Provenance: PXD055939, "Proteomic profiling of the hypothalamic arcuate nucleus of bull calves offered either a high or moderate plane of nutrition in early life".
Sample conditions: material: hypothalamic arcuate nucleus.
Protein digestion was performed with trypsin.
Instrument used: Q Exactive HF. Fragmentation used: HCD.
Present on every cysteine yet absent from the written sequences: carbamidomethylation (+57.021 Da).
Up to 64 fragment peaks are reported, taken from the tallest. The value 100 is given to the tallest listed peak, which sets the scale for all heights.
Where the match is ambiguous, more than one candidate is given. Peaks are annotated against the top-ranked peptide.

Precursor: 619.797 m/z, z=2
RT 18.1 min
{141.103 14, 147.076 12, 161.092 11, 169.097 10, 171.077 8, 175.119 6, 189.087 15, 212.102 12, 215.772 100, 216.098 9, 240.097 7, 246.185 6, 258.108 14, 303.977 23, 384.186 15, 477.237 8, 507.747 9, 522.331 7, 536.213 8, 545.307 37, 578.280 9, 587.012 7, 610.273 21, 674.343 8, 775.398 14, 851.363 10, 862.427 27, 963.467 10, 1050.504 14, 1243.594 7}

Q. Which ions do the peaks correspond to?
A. 175.119: y1 +R; 545.307: y5; 674.343: y6 +E; 775.398: y7 +T; 862.427: y8 +S; 963.467: y9 +T; 1050.504: y10 +S; 189.087: b2 +TS; 171.077: b2-H2O; 258.108: b3-H2O; 161.092: a2

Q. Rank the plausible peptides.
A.
1. TSSTSTEPSVSR: very high